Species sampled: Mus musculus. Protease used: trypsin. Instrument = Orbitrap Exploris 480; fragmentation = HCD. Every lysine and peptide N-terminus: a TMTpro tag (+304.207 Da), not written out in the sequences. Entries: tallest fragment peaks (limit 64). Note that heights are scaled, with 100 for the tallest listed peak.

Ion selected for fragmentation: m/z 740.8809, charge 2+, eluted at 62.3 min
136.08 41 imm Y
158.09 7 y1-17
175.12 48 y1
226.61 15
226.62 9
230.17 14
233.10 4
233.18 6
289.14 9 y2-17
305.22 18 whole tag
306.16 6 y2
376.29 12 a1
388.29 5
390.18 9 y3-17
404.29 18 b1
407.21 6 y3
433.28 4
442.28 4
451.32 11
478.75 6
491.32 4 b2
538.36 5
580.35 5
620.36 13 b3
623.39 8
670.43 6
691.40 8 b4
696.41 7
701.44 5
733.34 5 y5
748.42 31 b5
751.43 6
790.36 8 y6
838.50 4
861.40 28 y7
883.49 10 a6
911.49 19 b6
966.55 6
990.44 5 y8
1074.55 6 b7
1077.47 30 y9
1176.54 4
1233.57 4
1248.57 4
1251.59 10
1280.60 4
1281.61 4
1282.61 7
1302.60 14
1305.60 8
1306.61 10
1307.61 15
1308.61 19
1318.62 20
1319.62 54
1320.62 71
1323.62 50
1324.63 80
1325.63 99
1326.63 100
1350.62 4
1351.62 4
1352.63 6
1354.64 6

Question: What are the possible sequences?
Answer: VSEAGYYTMR (confidence 0.99)

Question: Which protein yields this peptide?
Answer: Platelet-derived growth factor receptor beta (Pdgfrb, P05622), residues 387 to 396.

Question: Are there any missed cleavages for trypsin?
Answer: None.

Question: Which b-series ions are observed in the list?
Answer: b1, b2, b3, b4, b5, b6 and b7.